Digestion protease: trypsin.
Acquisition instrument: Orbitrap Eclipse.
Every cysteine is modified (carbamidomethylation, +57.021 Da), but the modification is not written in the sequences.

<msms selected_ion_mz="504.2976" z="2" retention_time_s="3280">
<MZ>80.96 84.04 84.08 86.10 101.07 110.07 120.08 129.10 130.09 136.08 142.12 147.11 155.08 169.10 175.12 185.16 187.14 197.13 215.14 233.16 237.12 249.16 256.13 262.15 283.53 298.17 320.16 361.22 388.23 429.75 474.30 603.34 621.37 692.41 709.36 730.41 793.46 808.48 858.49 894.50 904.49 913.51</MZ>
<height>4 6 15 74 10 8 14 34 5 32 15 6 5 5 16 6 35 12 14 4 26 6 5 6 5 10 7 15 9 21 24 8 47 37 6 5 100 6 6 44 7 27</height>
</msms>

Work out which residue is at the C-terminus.
That is arginine (R).

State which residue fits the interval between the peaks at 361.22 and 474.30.
They sit 113.08 apart, and that matches leucine or isoleucine (L/I) (residue mass 113.08).

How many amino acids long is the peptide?
The peptide has 9 residues.

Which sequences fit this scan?
ITTAFIVSR
Estimated confidence: 99%

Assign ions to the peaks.
175.12 y1 +R, 262.15 y2 +S, 361.22 y3 +V, 474.30 y4 +I, 621.37 y5 +F, 692.41 y6 +A, 793.46 y7 +T, 894.50 y8 +T, 215.14 b2 +IT, 388.23 y7-18(2+), 197.13 b2-18, 298.17 b3-18, 187.14 a2, 320.16 internal TAF, 86.10 Imm-L/I, 120.08 Imm-F

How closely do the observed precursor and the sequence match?
The theoretical value, m/z 504.2978, yields a relative error of -0.5 ppm.

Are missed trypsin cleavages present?
No missed sites.

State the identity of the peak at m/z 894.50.
mz=894.50; ion=y8; description=the last 8 residues (TTAFIVSR), charge 1+

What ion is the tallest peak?
m/z: 793.46 | Ion: y7 | Description: the last 7 residues (TAFIVSR), charge 1+